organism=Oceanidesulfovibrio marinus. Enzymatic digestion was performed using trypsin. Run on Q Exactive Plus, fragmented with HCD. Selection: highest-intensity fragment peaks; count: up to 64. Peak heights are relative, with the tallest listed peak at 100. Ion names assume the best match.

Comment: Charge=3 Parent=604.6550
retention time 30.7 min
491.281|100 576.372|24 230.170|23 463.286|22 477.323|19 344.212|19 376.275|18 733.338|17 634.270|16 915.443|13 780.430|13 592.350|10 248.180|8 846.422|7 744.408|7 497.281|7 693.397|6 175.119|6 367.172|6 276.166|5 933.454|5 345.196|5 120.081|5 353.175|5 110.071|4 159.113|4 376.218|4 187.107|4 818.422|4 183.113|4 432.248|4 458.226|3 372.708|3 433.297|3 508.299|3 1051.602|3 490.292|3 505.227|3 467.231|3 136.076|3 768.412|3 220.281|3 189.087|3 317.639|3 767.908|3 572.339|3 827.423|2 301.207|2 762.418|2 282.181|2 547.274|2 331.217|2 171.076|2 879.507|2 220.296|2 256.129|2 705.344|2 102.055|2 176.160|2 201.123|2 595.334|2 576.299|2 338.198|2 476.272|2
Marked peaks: y1 at 376.275 | y2 at 477.323 | y3 at 592.350 | y4 at 693.397 | y5 at 780.430 | b1 at 345.196 | b2 at 505.227 | b3 at 634.270 | b4 at 733.338 | b5 at 846.422 | b6 at 933.454 | y4-H2O^2+ at 338.198 | y5-H2O at 762.418 | b6-H2O at 915.443 | a4 at 705.344 | a5 at 818.422 | E immonium at 102.055 | tag ion at 230.170
Assignment: [TMT6plex]-N[Deamidated]C[Carbamidomethyl]EVLSVSTDTK[TMT6plex] [high, 99%]
Calculated mass: 1810.9388 Da
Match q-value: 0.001
Species: Oceanidesulfovibrio marinus
Neutral mass: 1810.943 Da